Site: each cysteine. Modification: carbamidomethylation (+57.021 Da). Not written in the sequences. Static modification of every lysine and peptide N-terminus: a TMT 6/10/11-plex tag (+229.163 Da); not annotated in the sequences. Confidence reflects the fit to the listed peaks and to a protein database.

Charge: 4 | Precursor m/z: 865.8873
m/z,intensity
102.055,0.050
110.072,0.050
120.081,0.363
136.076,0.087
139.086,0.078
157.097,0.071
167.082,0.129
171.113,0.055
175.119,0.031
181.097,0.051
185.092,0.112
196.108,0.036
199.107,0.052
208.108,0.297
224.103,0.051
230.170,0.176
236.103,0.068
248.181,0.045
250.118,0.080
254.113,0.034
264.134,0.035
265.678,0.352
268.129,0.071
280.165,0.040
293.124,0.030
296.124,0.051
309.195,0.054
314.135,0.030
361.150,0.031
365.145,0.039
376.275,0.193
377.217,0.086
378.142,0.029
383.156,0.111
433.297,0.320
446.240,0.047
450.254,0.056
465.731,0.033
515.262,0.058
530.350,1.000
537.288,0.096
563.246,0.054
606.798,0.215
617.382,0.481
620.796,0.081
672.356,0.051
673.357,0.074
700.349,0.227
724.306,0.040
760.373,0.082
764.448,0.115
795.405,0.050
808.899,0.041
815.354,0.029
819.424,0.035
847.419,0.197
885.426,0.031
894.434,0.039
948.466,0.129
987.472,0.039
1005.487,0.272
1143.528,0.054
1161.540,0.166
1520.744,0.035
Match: GYSYFTGSS[+79.9663]PPLS[+79.9663]PSTPSES[+79.9663]PTFSPGK
Conf.: weak, 40%
Other possibilities: GYSYFTGSS[+79.9663]PPLS[+79.9663]PST[+79.9663]PSESPTFSPGK (very weak, 15%); GYSYFTGSS[+79.9663]PPLSPSTPS[+79.9663]ES[+79.9663]PTFSPGK (very weak, 10%); GYSYFTGSS[+79.9663]PPLS[+79.9663]PS[+79.9663]TPSESPTFSPGK (very weak, 5%)
The doubt is over which residue is modified.
Labelled peaks, assuming the first: {"y1": 376.275, "y2": 433.297, "y3": 530.350, "y3^2+": 265.678, "y4": 617.382, "y4^2+": 309.195, "y5": 764.448, "b2": 450.254, "b3": 537.288, "b4": 700.349, "b5": 847.419, "b6": 948.466, "b7": 1005.487, "y9-18^2+": 620.796, "b7-18": 987.472, "b9-98": 1161.540, "a4": 672.356, "a5": 819.424, "internal PS-28": 157.097, "internal PS-18": 167.082, "internal TP-28": 171.113, "internal TP-18": 181.097, "internal PS": 185.092, "internal TP": 199.107, "internal PSE-18": 296.124, "internal PSE": 314.135, "internal PLS[+79.9663]": 378.142, "immonium E": 102.055, "immonium F": 120.081, "immonium Y": 136.076, "tag ion": 230.170}

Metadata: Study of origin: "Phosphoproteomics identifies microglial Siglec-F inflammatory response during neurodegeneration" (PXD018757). Sample origin: Mus musculus. Experimental condition: method: TMT labelled, phosphopeptide enrichment, LC-MS/MS. Proteolysis was carried out with trypsin. Which fragmentation method? HCD.